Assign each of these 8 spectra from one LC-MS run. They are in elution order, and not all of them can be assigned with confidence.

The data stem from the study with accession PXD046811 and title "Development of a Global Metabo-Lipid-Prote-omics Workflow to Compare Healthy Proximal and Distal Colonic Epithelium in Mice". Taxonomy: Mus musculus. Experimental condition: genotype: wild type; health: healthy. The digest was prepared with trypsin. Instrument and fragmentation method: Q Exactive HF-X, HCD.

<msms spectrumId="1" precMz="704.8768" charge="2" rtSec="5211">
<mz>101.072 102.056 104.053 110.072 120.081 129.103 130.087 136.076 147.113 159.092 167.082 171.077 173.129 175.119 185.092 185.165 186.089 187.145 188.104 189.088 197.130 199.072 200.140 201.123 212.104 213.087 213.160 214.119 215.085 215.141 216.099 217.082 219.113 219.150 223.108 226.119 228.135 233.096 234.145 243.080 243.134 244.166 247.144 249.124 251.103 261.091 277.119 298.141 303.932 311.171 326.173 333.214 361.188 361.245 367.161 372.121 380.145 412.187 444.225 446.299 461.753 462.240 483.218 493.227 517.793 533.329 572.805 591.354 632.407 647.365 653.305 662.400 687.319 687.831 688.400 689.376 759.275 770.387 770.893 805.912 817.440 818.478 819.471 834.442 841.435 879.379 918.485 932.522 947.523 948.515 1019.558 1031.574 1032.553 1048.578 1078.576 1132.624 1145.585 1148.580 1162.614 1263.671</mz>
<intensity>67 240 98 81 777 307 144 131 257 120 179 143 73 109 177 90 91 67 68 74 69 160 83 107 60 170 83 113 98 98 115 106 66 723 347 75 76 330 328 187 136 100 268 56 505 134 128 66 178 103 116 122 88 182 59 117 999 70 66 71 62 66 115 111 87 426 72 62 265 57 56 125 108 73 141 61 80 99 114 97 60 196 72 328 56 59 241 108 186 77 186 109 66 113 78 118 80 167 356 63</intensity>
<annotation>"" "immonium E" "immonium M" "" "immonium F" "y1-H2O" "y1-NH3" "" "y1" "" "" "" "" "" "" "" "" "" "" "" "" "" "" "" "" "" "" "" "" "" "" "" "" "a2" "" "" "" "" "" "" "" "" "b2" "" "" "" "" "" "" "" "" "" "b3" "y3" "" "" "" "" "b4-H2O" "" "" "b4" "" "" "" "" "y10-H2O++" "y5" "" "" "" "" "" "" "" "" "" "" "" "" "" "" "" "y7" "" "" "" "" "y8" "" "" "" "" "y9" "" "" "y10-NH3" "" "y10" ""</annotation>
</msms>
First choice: FVNTLNEMVTIK, probability 0.99
Mods: none; Matched intensity: 29%; Backbone bonds with an ion: 7 of 11; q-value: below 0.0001
Likely co-fragmented peptide: ESVNAAFEMTLTEGNKLEK, 3+, precursor 704.35. Ions: b2 217.082, y6 688.400, y7 817.440, y8 918.485, y9 1031.574, y10 1132.624, y11 1263.671

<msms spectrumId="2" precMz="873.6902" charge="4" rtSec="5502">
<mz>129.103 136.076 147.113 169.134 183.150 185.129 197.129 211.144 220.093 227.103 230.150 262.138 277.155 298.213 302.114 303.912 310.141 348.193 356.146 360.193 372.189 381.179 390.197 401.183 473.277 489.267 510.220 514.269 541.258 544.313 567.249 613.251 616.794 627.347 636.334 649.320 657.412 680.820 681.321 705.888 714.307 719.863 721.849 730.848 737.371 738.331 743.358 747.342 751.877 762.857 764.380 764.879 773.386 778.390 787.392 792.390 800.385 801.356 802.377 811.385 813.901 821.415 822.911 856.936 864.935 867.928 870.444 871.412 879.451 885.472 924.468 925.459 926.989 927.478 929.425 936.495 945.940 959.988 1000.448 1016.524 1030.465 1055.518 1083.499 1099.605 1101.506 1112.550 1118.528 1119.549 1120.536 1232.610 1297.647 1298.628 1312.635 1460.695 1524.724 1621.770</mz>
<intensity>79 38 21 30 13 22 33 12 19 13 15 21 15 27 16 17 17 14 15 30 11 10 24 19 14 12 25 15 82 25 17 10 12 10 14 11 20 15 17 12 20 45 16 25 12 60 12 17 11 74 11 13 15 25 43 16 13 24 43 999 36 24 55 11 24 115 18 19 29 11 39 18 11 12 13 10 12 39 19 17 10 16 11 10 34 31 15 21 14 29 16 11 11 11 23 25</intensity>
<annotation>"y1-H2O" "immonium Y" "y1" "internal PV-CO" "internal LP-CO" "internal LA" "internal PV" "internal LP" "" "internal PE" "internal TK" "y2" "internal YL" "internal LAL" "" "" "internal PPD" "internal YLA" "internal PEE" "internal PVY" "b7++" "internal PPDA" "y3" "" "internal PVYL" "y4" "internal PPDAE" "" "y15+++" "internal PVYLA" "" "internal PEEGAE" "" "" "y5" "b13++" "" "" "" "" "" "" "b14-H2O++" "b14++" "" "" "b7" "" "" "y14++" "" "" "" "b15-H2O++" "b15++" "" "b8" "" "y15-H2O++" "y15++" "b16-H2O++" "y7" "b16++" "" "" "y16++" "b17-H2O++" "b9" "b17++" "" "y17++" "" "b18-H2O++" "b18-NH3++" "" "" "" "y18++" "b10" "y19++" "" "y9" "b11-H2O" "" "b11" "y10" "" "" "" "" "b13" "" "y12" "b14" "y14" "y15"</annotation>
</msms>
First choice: ATKSPEEGAETPVYLALLPPDAEGPHGQFVQDK, probability 0.99
Mods: none; Matched intensity: 80%; Backbone bonds with an ion: 21 of 32; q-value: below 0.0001

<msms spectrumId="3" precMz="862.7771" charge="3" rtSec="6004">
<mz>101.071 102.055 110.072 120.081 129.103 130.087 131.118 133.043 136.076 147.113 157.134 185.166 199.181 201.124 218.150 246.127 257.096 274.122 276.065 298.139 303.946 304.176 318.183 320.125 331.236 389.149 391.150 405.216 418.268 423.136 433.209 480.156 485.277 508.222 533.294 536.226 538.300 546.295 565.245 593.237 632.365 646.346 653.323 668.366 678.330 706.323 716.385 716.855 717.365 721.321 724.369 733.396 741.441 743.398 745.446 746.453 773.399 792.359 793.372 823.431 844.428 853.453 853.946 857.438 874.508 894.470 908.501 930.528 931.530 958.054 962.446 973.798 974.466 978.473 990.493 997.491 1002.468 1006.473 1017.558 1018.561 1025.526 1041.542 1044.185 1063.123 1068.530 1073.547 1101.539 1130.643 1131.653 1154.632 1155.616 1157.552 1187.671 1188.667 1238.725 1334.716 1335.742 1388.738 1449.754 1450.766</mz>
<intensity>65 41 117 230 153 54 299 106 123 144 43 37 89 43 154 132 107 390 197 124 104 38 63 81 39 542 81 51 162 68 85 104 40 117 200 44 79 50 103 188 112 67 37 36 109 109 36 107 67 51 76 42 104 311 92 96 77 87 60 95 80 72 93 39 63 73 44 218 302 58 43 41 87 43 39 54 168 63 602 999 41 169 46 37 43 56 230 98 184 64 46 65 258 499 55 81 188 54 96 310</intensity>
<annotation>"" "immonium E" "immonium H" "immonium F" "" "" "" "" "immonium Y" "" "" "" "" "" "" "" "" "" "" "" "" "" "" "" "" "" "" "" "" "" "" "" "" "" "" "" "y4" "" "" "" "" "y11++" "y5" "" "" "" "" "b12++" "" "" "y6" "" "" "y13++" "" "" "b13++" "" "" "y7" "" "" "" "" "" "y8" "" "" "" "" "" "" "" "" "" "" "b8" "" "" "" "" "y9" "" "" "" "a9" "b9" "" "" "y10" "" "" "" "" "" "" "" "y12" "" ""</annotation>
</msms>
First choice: YRGVSFYEVPPHLFAVADTVYR, probability 0.99
Mods: none; Matched intensity: 17%; Backbone bonds with an ion: 11 of 21; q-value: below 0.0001

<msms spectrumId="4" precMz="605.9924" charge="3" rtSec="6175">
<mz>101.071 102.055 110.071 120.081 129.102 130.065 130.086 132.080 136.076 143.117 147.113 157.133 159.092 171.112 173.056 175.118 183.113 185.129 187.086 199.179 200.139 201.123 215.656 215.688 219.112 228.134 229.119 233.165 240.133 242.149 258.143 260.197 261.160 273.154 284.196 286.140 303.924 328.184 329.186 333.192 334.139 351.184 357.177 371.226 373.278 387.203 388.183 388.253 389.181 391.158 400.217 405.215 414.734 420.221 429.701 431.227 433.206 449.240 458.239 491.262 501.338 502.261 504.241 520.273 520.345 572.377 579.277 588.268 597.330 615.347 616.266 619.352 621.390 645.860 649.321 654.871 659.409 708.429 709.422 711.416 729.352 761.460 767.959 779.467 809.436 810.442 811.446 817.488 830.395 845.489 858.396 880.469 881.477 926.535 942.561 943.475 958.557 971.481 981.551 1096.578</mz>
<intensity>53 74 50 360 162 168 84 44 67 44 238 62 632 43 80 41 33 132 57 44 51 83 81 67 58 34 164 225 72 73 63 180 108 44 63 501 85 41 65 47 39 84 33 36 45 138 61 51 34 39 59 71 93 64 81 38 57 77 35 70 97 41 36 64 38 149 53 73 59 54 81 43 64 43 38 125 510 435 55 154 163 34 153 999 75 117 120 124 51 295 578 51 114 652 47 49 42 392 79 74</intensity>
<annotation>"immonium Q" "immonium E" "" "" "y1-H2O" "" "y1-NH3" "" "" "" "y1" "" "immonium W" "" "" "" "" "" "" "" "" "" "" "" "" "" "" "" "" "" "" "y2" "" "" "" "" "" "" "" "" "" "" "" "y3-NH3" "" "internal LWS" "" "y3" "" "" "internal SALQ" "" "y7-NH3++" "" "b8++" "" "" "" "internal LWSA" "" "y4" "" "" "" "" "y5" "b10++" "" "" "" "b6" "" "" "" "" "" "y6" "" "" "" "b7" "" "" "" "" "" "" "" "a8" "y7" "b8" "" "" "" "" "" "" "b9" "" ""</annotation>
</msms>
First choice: SGDREALELWSALQLK, probability 0.99
Mods: none; Matched intensity: 35%; Backbone bonds with an ion: 10 of 15; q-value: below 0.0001
Likely co-fragmented peptide: GDLFASTFLIK, 2+, precursor 606.33. Ions: b2 173.056, b3 286.140, y3 373.278, b4 433.206, y6 708.429, y7 779.467, y8 926.535

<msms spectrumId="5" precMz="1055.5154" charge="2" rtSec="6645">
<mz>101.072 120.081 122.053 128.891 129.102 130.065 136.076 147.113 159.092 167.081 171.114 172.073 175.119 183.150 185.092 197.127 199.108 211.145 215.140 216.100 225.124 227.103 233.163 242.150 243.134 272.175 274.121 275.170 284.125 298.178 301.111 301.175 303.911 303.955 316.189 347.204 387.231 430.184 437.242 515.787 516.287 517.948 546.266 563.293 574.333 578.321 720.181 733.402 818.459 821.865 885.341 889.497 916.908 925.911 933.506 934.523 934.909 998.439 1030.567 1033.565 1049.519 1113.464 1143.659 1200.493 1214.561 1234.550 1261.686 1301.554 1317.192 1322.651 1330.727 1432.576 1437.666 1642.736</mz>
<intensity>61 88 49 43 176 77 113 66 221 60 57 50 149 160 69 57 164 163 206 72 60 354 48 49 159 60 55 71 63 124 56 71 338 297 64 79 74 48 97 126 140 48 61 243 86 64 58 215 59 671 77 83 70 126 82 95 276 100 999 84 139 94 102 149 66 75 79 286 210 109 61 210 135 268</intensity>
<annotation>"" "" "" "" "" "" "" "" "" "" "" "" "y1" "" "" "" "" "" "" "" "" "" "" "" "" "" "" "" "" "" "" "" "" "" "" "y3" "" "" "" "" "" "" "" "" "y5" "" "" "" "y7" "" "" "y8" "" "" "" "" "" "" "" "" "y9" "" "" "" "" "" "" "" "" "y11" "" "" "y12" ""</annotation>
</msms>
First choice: ALSSSNIDC[+57.0215]LC[+57.0215]AMINLATR, probability 0.90
Mods: carbamidomethylation on C9 and carbamidomethylation on C11; Matched intensity: 8%; Backbone bonds with an ion: 8 of 18; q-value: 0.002

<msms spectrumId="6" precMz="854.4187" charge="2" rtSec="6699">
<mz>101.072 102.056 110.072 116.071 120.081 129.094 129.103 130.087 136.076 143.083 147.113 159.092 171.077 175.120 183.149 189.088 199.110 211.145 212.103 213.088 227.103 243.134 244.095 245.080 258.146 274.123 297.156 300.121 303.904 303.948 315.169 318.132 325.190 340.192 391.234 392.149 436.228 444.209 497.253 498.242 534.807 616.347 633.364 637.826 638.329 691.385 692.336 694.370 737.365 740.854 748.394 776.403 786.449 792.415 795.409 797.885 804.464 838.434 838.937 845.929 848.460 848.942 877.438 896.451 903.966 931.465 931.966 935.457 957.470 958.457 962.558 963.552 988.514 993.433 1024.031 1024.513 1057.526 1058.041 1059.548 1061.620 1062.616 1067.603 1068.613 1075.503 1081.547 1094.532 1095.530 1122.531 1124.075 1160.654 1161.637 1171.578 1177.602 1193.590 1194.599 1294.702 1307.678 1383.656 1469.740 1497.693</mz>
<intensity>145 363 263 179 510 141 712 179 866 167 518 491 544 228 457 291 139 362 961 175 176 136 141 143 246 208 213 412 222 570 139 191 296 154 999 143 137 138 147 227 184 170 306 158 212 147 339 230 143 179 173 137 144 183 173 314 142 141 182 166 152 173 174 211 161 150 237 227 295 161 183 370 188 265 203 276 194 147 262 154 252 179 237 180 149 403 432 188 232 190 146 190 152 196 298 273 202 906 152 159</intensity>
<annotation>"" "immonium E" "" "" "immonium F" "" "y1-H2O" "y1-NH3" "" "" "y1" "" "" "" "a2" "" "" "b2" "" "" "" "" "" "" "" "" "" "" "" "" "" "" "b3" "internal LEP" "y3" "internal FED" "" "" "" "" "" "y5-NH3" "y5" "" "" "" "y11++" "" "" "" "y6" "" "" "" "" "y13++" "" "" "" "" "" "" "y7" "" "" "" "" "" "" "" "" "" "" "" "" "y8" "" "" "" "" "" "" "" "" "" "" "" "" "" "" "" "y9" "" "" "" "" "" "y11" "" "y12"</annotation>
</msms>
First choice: IPNPDFFEDLEPFK, probability 0.99
Mods: none; Matched intensity: 30%; Backbone bonds with an ion: 10 of 13; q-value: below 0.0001

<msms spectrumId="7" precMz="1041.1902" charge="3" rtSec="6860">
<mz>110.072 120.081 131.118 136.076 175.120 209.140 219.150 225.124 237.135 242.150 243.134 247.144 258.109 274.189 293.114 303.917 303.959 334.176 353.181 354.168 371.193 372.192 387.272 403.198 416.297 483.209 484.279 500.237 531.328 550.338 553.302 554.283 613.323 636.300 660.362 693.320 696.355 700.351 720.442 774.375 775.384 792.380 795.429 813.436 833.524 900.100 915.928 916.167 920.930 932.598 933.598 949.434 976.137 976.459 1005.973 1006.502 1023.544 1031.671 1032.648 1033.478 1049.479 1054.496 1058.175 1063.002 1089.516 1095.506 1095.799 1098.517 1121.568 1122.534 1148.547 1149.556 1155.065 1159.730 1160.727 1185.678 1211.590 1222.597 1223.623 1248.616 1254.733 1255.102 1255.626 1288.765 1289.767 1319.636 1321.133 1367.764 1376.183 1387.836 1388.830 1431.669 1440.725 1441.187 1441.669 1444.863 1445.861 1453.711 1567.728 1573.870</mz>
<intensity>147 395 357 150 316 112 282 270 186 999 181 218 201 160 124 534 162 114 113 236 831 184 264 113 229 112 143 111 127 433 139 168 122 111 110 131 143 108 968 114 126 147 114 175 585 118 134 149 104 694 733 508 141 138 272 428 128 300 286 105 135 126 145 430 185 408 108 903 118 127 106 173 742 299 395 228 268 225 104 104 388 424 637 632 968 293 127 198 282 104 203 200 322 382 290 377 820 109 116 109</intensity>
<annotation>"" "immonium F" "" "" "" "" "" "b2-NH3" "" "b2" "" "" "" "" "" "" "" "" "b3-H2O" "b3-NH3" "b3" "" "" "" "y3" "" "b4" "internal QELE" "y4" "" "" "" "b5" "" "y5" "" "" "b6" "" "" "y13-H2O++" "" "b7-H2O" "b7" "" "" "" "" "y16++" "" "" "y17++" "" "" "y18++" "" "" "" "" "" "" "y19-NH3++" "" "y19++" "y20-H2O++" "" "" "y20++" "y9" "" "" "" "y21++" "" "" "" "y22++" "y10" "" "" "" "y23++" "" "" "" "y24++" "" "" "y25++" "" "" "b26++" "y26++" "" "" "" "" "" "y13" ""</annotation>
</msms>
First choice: LQELESLIANLGTGDDMVTDQAFEDRLK, probability 0.99
Mods: none; Matched intensity: 35%; Backbone bonds with an ion: 18 of 27; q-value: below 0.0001
Likely co-fragmented peptide: VFSSSQGVEQVVLGLYIVR, 2+, precursor 1040.58. Ions: y1 175.120, b2 247.144, y2 274.189, b3 334.176, y3 387.272, y4 550.338, b6 636.300, b7 693.320, y6 720.442, y7 833.524, y8 932.598, y11 1288.765, y12 1387.836, y13 1444.863

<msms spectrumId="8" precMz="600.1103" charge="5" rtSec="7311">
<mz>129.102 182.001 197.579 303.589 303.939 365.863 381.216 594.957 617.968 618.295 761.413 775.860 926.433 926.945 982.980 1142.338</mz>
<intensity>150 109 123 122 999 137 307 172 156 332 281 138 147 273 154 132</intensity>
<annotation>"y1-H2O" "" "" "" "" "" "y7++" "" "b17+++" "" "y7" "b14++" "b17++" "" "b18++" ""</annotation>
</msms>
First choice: DDLKGDLSGHFEHVMVALVTAPALFDAK, probability 0.60